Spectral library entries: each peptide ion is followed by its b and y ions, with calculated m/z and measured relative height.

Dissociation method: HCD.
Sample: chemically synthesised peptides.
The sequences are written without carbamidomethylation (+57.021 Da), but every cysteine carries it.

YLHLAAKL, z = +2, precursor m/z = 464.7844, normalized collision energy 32
132.102 [37] y1
260.197 [39] y2
277.155 [9] b2
326.711 [99] y6++
331.234 [14] y3
383.253 [18] y7++
399.237 [4] b7++
402.271 [40] y4
414.214 [100] b3
515.355 [38] y5
527.298 [26] b4
598.335 [39] b5
652.414 [50] y6
669.372 [31] b6
765.498 [5] y7
797.467 [2] b7

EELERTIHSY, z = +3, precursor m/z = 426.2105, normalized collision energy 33
182.081 [100] y1
259.092 [4] b2
269.113 [71] y2
388.706 [21] y6++
406.172 [26] y3
453.227 [62] y7++
509.769 [47] y8++
548.275 [3] b9++
574.291 [6] y9++
620.304 [8] y5
776.405 [3] y6
871.452 [4] b7
905.448 [4] y7

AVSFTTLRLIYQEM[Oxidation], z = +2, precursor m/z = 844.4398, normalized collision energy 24
166.053 [25] y1
171.113 [12] b2
258.145 [8] b3
295.096 [38] y2
423.154 [21] y3
495.293 [4] b9++
586.218 [71] y4
761.917 [8] b13++
876.494 [12] b8
968.487 [12] y7
989.578 [12] b9
1081.571 [8] y8
1102.662 [100] b10
1182.619 [8] y9
1265.725 [46] b11
1283.666 [12] y10
1393.784 [42] b12
1430.735 [4] y11
1517.767 [8] y12
1522.826 [17] b13

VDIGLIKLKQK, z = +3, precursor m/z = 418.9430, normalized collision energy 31
147.113 [14] y1
215.103 [27] b2
275.171 [10] y2
322.726 [3] y5++
370.239 [1] b7++
379.268 [8] y6++
403.266 [10] y3
435.810 [10] y7++
464.321 [83] y8++
516.350 [21] y4
520.863 [85] y9++
578.377 [100] y10++
644.445 [30] y5
757.529 [27] y6
870.614 [3] y7
927.635 [25] y8

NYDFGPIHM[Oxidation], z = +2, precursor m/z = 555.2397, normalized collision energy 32
166.053 [29] y1
257.128 [3] y4++
278.114 [63] b2
303.112 [100] y2
359.173 [4] y6++
393.140 [35] b3
416.196 [6] y3
513.249 [46] y4
570.270 [85] y5
717.339 [67] y6
832.366 [84] y7
995.429 [4] y8

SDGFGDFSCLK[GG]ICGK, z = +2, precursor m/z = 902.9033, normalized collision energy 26
147.113 [7] y1
203.066 [8] b2
204.134 [27] y2
260.088 [30] b3
364.165 [88] y3
407.156 [13] b4
464.178 [4] b5
477.249 [65] y4
579.205 [25] b6
613.805 [6] y9++
671.318 [6] y10++
699.829 [34] y11++
719.387 [48] y5
726.273 [16] b7
773.363 [26] y12++
801.874 [81] y13++
813.305 [7] b8
832.471 [27] y6
859.387 [9] y14++
973.336 [6] b9
992.502 [46] y7
1079.534 [100] y8
1086.420 [11] b10
1226.602 [51] y9
1328.558 [24] b11
1341.629 [30] y10
1398.650 [68] y11
1441.642 [22] b12
1601.672 [8] b13

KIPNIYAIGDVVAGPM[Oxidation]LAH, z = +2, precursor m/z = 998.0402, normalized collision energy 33
156.077 [100] y1
227.114 [31] y2
242.186 [9] b2
340.198 [11] y3
453.282 [5] b4
487.233 [4] y4
566.366 [7] b5
584.286 [24] y5
641.308 [48] y6
712.345 [42] y7
800.466 [7] b7
811.413 [19] y8
828.445 [2] b16++
877.451 [13] y17++
910.482 [12] y9
913.551 [9] b8
1025.508 [10] y10
1082.530 [45] y11
1085.599 [4] b10
1184.667 [3] b11
1195.614 [16] y12
1266.651 [17] y13
1283.736 [6] b12
1354.773 [6] b13
1429.714 [11] y14

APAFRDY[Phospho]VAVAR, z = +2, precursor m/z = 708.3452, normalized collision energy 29
169.097 [2] b2
175.119 [23] y1
246.156 [15] y2
345.224 [5] y3
416.262 [5] y4
500.718 [3] b8++
515.247 [5] y8++
536.237 [7] b9++
543.304 [7] b5
585.771 [2] b10++
588.782 [38] y9++
624.300 [100] y10++
658.331 [10] b6
672.827 [26] y11++
758.360 [13] y6
873.387 [6] y7
901.360 [2] b7
1000.429 [6] b8
1071.466 [7] b9
1170.534 [18] b10
1241.571 [16] b11

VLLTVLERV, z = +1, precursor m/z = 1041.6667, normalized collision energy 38
213.160 [45] b2
274.187 [17] y2
326.244 [16] b3
427.292 [23] b4
516.314 [5] y4
526.360 [7] b5
615.382 [2] y5
924.588 [8] b8
942.598 [100] y8